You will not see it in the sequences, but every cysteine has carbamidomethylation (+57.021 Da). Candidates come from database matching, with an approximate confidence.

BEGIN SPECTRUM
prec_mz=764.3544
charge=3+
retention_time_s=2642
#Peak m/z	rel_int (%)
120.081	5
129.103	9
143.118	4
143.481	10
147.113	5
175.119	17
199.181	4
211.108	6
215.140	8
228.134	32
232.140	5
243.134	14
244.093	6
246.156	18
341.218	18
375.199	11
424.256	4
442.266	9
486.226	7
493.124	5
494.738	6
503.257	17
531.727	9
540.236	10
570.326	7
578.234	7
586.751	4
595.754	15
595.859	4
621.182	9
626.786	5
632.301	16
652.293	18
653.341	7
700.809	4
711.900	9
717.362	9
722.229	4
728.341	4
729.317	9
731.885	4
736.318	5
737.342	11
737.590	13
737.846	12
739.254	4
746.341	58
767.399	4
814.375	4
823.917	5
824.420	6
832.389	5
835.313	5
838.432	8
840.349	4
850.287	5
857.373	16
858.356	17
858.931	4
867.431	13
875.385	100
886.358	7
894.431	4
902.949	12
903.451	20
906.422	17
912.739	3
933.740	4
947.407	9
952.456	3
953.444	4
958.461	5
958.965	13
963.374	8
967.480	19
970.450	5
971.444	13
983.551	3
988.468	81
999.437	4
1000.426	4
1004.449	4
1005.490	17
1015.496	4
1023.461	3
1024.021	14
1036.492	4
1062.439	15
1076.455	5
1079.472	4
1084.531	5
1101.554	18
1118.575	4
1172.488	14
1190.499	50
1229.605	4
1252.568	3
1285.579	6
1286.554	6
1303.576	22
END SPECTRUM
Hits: {"VQLTQM(+15.99)DDDQLLENEQEAR": "99%"}
Modified residues: oxidation on M6
Calculated monoisotopic mass: 2290.0383 Da
Cleavages seen: 17 of 18
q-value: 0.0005
Protein match: Condensin complex subunit 1 (dpy-28, Q9U2M1)
Protein positions: 653-671
Order not fixed by the main ion series: V1-Q2
Labelled peaks: 175.119 is y1, 246.156 is y2, 375.199 is y3, 503.257 is y4, 632.301 is y5, 746.341 is y6, 875.385 is y7, 988.468 is y8, 494.738 is y8²⁺, 1101.554 is y9, 1229.605 is y10, 228.134 is b2, 341.218 is b3, 442.266 is b4, 570.326 is b5, 717.362 is b6, 832.389 is b7, 947.407 is b8, 1062.439 is b9, 1190.499 is b10, 1303.576 is b11, 486.226 is y4-NH3, 729.317 is y6-NH3, 857.373 is y7-H2O, 858.356 is y7-NH3, 970.450 is y8-H2O, 971.444 is y8-NH3, 1084.531 is y9-NH3, 1023.461 is y17-H2O²⁺, 211.108 is b2-NH3, 424.256 is b4-H2O, 814.375 is b7-H2O, 1172.488 is b10-H2O, 1285.579 is b11-H2O, 1286.554 is b11-NH3, 215.140 is internal LT, 243.134 is internal LE, 244.093 is internal DQ, 493.124 is internal M(+15.99)DDD

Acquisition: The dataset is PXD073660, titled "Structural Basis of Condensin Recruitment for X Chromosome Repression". Taxonomy: Caenorhabditis elegans. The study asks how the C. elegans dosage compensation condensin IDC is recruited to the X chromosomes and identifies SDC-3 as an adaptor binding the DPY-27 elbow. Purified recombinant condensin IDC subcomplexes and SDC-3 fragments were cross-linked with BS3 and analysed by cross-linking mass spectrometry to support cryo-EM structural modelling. The sample: treatment: BS3 cross-linking; dose: 0.5 mM BS3; extract: in-gel trypsin digest of cross-linked bands. Digestion was done with trypsin. Recorded on Orbitrap Ascend.